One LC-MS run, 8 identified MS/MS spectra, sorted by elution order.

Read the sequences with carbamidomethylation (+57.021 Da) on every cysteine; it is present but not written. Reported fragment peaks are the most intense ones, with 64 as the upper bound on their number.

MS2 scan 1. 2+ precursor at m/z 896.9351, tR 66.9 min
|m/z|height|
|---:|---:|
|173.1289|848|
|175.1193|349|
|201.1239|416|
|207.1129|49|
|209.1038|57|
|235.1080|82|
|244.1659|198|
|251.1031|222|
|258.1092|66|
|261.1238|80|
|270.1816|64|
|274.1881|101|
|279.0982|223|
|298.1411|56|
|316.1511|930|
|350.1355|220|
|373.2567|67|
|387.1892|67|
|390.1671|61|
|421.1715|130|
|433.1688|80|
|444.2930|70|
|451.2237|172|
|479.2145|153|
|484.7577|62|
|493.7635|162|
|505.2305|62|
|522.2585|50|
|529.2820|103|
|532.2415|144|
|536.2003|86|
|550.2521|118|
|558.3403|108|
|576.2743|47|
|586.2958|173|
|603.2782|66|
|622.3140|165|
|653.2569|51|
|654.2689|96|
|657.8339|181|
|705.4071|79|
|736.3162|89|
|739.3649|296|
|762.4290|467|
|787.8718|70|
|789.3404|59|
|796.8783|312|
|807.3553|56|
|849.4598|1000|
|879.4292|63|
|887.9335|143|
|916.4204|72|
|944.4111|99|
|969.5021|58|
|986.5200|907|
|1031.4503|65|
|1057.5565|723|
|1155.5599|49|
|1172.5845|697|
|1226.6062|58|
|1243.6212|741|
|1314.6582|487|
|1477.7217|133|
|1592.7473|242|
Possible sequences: {"TVDYAADAHSGFNAVVR": 0.99}
PTMs: none
Theoretical neutral mass: 1791.8540 Da
Identified fragments: {"y8": 849.4598, "b3": 316.1511, "y9": 986.5200, "a2": 173.1289, "y12": 1243.6212, "y10": 1057.5565, "y11": 1172.5845, "y13": 1314.6582, "y7": 762.4290, "b2": 201.1239, "y1": 175.1193, "y15^2+": 796.8783, "y14^2+": 739.3649, "y15": 1592.7473, "int. DY": 279.0982, "int. DY-CO": 251.1031, "int. DYA": 350.1355, "y13^2+": 657.8339, "y12^2+": 622.3140, "y9^2+": 493.7635, "b4": 479.2145, "b5-H2O": 532.2415, "parent-H2O^2+": 887.9335, "y14": 1477.7217, "int. DYAA": 421.1715, "b5": 550.2521, "y5": 558.3403, "y10^2+": 529.2820, "y2": 274.1881, "b9": 944.4111, "b7": 736.3162, "int. YA": 235.1080, "y6": 705.4071, "a9": 916.4204, "y15-H2O^2+": 787.8718, "y4": 444.2930, "y3": 373.2567, "b6-H2O": 603.2782, "int. AAD": 258.1092, "b10": 1031.4503, "int. AVV": 270.1816, "y9-H2O^2+": 484.7577, "b8-H2O": 789.3404, "int. AH": 209.1038, "b3-H2O": 298.1411, "b8": 807.3553, "a5": 522.2585, "y11-NH3": 1155.5599, "int. YA-CO": 207.1129}

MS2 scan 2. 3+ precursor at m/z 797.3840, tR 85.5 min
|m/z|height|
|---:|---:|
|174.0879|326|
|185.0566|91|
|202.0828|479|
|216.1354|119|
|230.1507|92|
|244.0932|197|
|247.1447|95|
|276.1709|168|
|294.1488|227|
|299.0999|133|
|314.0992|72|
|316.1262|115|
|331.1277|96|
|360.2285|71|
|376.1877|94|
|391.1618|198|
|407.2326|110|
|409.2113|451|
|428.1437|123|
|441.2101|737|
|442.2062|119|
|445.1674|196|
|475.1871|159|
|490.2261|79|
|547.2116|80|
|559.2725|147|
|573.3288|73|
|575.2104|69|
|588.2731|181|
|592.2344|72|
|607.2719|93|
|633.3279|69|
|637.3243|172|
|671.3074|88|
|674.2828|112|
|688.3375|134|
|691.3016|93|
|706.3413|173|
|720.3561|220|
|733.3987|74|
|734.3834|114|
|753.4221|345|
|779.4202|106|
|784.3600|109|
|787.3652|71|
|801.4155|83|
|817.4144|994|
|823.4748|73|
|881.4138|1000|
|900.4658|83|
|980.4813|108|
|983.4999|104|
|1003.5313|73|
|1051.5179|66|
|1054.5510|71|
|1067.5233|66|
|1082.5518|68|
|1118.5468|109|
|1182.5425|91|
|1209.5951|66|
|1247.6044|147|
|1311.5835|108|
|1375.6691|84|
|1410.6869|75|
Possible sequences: {"NSNEFVIFKEDSVPM[Oxidation]TEIM[Oxidation]K": 0.99}
PTMs: oxidation on M15 and oxidation on M19
Theoretical neutral mass: 2389.1182 Da
Identified fragments: {"y7": 881.4138, "y7-CH4SO": 817.4144, "y7^2+": 441.2101, "b2": 202.0828, "y7-CH4SO^2+": 409.2113, "a2": 174.0879, "y2": 294.1488, "int. NEF": 391.1618, "int. NE": 244.0932, "b4": 445.1674, "int. PM[Oxidation]TEI": 588.2731, "y5": 637.3243, "int. FK": 276.1709, "int. PM[Oxidation]TE": 475.1871, "b3-NH3": 299.0999, "b4-NH3": 428.1437, "b3": 316.1262, "b6-NH3": 674.2828, "y3": 407.2326, "y6": 784.3600, "y10-CH4SO": 1118.5468, "y11": 1311.5835, "y8": 980.4813, "int. SNE": 331.1277, "int. FV": 247.1447, "int. EFV": 376.1877, "b6": 691.3016, "y2-CH4SO": 230.1507, "y10": 1182.5425, "b2-NH3": 185.0566, "y5-CH4SO": 573.3288, "b5": 592.2344, "int. FVI": 360.2285, "b7-NH3": 787.3652, "b5-NH3": 575.2104, "y9": 1067.5233}

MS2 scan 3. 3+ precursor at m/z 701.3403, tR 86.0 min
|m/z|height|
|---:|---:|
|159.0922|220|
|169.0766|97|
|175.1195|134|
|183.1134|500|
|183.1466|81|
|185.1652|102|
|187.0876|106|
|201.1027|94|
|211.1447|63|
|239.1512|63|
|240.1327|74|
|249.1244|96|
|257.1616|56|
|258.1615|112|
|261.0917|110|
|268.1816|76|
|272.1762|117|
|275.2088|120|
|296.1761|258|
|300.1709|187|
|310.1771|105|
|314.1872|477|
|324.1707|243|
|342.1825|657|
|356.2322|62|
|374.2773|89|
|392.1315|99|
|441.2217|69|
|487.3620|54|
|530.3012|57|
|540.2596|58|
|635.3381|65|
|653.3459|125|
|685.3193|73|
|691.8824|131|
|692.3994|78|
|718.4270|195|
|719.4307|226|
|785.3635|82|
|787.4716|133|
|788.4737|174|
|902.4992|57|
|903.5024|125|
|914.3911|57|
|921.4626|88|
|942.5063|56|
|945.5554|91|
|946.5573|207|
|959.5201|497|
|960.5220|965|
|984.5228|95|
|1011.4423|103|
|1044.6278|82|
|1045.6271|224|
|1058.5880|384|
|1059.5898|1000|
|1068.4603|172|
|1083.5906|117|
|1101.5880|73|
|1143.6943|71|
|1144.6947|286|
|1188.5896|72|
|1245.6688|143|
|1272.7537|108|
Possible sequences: {"HAVTMLPGGGIGPECMGYVR": 0.90}
PTMs: only the fixed ones
Theoretical neutral mass: 2100.9907 Da
Identified fragments: {"y9": 1068.4603, "y1": 175.1195, "b6": 653.3459, "y8": 1011.4423, "b10": 921.4626, "b6-H2O": 635.3381, "b5": 540.2596, "y7": 914.3911, "y2-NH3": 257.1616}

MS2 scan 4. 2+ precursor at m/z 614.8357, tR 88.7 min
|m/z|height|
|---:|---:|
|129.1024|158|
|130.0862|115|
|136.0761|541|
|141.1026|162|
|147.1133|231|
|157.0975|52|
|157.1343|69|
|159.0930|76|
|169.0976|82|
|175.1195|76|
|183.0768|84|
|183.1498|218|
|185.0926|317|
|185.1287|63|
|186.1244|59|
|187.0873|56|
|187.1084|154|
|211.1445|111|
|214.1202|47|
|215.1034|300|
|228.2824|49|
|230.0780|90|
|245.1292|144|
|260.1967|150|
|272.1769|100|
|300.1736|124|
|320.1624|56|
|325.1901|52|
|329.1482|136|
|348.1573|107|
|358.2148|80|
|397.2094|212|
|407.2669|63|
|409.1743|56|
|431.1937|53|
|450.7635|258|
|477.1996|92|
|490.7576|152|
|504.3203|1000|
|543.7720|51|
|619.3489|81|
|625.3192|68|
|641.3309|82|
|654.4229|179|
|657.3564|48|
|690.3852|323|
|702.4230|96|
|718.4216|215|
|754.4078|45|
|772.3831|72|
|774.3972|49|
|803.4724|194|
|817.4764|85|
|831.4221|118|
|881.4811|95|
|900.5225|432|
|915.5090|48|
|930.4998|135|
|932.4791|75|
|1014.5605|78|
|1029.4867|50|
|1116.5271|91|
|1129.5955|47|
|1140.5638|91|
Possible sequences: {"VDNPIADPFIK": 0.99}
PTMs: none
Theoretical neutral mass: 1227.6499 Da
Identified fragments: {"y4": 504.3203, "y8": 900.5225, "y6": 690.3852, "b2": 215.1034, "y8^2+": 450.7635, "y1": 147.1133, "int. PI-CO": 183.1498, "int. PIAD": 397.2094, "y7": 803.4724, "y1-H2O": 129.1024, "a2": 187.1084, "y2": 260.1967, "int. PF": 245.1292, "b3": 329.1482, "y1-NH3": 130.0862, "int. PI": 211.1445, "int. DN": 230.0780, "int. PIADPF": 641.3309, "y5": 619.3489, "int. PFI": 358.2148, "y9": 1014.5605, "int. IA-CO": 157.1343, "int. IA": 185.1287, "y3": 407.2669, "b4-NH3": 409.1743, "int. ADPF": 431.1937, "int. NPI": 325.1901, "y10": 1129.5955}

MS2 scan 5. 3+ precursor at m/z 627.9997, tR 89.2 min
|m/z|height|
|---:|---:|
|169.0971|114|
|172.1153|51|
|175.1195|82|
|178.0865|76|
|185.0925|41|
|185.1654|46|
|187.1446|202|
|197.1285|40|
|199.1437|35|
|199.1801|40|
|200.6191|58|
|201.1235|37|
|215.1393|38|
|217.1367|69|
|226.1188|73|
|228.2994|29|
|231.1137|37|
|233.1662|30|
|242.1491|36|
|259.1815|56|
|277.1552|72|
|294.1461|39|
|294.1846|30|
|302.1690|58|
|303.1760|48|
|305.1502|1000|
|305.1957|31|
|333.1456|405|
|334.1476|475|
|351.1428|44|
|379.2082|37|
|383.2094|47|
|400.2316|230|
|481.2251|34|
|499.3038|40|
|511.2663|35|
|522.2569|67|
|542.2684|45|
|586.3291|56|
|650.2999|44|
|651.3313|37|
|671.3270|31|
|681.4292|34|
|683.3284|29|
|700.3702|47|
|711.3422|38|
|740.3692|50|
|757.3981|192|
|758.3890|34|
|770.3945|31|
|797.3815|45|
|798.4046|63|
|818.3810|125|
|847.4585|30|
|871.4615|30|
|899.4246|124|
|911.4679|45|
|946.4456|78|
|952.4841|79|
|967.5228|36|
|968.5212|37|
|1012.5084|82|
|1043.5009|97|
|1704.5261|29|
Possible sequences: {"YIHQLDELLGNSVPAGR": 0.99}
PTMs: none
Theoretical neutral mass: 1880.9745 Da
Identified fragments: {"y4": 400.2316, "y8": 757.3981, "b7": 899.4246, "y1": 175.1195, "b8": 1012.5084, "int. PAG": 226.1188, "b2": 277.1552, "y4^2+": 200.6191, "y6": 586.3291, "y8-NH3": 740.3692, "y3": 303.1760, "y4-NH3": 383.2094, "y7": 700.3702, "b4": 542.2684, "y5": 499.3038, "y8^2+": 379.2082, "b6": 770.3945}

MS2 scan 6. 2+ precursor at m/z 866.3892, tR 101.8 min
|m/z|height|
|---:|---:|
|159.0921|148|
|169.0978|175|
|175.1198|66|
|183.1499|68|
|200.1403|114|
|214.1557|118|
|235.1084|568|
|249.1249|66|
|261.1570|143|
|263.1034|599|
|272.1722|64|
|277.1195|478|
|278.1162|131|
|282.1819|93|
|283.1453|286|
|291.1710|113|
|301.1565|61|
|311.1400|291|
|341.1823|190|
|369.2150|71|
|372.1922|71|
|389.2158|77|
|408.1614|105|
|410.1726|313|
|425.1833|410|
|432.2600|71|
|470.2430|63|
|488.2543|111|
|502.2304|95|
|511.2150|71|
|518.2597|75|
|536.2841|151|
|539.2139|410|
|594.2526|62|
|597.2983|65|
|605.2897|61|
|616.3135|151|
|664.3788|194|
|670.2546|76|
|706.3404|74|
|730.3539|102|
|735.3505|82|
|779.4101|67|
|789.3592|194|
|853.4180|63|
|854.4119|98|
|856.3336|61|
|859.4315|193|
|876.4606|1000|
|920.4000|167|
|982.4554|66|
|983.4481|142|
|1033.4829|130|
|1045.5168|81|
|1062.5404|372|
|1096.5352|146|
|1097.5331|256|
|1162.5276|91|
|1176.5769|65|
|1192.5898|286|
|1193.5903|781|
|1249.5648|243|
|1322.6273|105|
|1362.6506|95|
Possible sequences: {"DFFEMWPDKFQNK": 0.90}
PTMs: none
Theoretical neutral mass: 1730.7763 Da
Identified fragments: {"y7": 876.4606, "y9": 1193.5903, "b2": 263.1034, "a2": 235.1084, "int. FE": 277.1195, "b4": 539.2139, "y8": 1062.5404, "b3": 410.1726, "y5": 664.3788, "y7-NH3": 859.4315, "int. PDK": 341.1823, "int. PDKFQ": 616.3135, "y4": 536.2841, "imm(W)": 159.0921, "y2": 261.1570, "int. PDKF": 488.2543, "int. FEM": 408.1614, "y10": 1322.6273, "int. PDKFQN": 730.3539, "y11^2+": 735.3505, "y8-NH3": 1045.5168, "y3": 389.2158, "b5": 670.2546, "y3-NH3": 372.1922, "y6": 779.4101, "int. FE-CO": 249.1249, "y9^2+": 597.2983, "b6": 856.3336}

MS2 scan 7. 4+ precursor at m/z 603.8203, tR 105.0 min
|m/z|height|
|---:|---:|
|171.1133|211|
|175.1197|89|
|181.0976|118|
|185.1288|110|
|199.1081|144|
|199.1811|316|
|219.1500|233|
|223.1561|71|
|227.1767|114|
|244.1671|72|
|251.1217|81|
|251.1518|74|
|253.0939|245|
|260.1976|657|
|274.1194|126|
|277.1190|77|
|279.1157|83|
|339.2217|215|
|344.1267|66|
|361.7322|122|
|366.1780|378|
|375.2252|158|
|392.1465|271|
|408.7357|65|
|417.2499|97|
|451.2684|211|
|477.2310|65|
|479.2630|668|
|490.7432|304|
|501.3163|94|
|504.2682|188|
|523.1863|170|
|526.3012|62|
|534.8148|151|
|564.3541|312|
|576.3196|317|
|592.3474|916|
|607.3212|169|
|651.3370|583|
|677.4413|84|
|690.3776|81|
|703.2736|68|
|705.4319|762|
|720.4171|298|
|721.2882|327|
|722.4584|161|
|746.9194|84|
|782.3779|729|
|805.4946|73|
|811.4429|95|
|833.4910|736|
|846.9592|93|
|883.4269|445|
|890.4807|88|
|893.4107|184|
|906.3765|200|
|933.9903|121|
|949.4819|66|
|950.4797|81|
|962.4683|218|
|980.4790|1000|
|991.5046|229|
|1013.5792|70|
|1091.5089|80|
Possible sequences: {"ALFVDSSAELIDHRLEDIVNR": 0.90}
PTMs: none
Theoretical neutral mass: 2411.2445 Da
Identified fragments: {"y9^2+": 576.3196, "y17^2+": 991.5046, "y16^2+": 933.9903, "b2": 185.1288, "y13^2+": 811.4429, "y4": 501.3163, "y14^2+": 846.9592, "y1": 175.1197, "y15^2+": 890.4807, "y12^2+": 746.9194, "y11^2+": 690.3776}

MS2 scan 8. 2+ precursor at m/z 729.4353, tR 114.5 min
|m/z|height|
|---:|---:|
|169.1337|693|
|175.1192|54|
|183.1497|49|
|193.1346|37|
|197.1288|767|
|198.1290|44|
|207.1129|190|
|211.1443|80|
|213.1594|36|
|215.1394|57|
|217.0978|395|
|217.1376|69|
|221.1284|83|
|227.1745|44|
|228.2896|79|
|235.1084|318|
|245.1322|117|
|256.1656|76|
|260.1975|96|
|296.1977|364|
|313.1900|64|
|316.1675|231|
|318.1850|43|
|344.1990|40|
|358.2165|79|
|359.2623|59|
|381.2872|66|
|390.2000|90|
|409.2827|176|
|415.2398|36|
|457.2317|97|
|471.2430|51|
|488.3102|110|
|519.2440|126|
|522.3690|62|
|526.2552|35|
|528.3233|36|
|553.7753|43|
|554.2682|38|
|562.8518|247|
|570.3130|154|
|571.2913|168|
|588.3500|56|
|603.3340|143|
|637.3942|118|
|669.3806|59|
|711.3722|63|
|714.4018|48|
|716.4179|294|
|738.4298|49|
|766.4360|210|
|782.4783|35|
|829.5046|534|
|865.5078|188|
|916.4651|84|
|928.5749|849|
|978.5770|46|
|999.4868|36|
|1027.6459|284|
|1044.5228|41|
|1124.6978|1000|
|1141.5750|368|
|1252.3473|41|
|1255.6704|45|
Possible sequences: {"FSVPVVLLDEVLK": 0.99}
PTMs: none
Theoretical neutral mass: 1456.8541 Da
Identified fragments: {"y10": 1124.6978, "y8": 928.5749, "int. VP": 197.1288, "int. VP-CO": 169.1337, "y7": 829.5046, "b2-H2O": 217.0978, "int. VPV": 296.1977, "b2": 235.1084, "y6": 716.4179, "y9": 1027.6459, "y10^2+": 562.8518, "b3-H2O": 316.1675, "a2": 207.1129, "int. PVVL": 409.2827, "y5": 603.3340, "int. PVVLLD": 637.3942, "y4": 488.3102, "int. LDEV": 457.2317, "y2": 260.1975, "int. PVVLL": 522.3690, "y3": 359.2623, "int. LLDE": 471.2430, "int. LL": 227.1745, "int. VL": 213.1594}

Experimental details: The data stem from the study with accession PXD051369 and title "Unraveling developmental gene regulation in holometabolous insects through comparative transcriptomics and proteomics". Sample: Bombyx mori. Proteolysis: trypsin. Peptides were fragmented with HCD and the spectra were recorded on Orbitrap Exploris 480.